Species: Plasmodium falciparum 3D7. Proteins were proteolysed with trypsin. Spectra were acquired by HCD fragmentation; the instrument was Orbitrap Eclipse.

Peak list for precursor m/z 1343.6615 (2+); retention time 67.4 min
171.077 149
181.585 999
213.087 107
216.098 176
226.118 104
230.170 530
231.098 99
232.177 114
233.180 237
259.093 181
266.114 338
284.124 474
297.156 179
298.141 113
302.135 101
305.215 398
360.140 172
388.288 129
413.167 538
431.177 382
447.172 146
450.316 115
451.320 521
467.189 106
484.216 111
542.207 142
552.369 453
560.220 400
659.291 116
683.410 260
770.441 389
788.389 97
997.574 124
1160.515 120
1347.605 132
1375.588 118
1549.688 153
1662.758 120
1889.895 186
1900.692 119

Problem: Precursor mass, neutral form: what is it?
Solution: With 1.00728 as the proton mass, (m/z − 1.00728) × 2 = 2685.308 Da.

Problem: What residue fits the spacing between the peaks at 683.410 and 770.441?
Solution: Gap: 87.031 | Match: serine (S) | Residue mass: 87.032

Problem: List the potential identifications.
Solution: [Acetyl]-ASTEEVSQERSENSIQVSMTK[TMTpro] (99%)

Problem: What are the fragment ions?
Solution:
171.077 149 n/a
181.585 999 n/a
213.087 107 int(TE-H2O)
216.098 176 int(SQ)
226.118 104 n/a
230.170 530 n/a
231.098 99 int(TE)
232.177 114 n/a
233.180 237 n/a
259.093 181 int(EE)
266.114 338 n/a
284.124 474 b3-H2O
297.156 179 n/a
298.141 113 n/a
302.135 101 b3
305.215 398 intact tag
360.140 172 int(TEE)
388.288 129 n/a
413.167 538 b4-H2O
431.177 382 b4
447.172 146 int(STEE)
450.316 115 n/a
451.320 521 y1
467.189 106 n/a
484.216 111 n/a
542.207 142 b5-H2O
552.369 453 y2
560.220 400 b5
659.291 116 b6
683.410 260 y3
770.441 389 y4
788.389 97 n/a
997.574 124 y6
1160.515 120 n/a
1347.605 132 a12
1375.588 118 b12
1549.688 153 n/a
1662.758 120 n/a
1889.895 186 n/a
1900.692 119 n/a

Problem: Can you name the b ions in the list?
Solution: b3, b4, b5, b6 and b12.

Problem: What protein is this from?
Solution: Endonuclease ALBA3 (ALBA3, Q8IJX8), residues 2 to 22.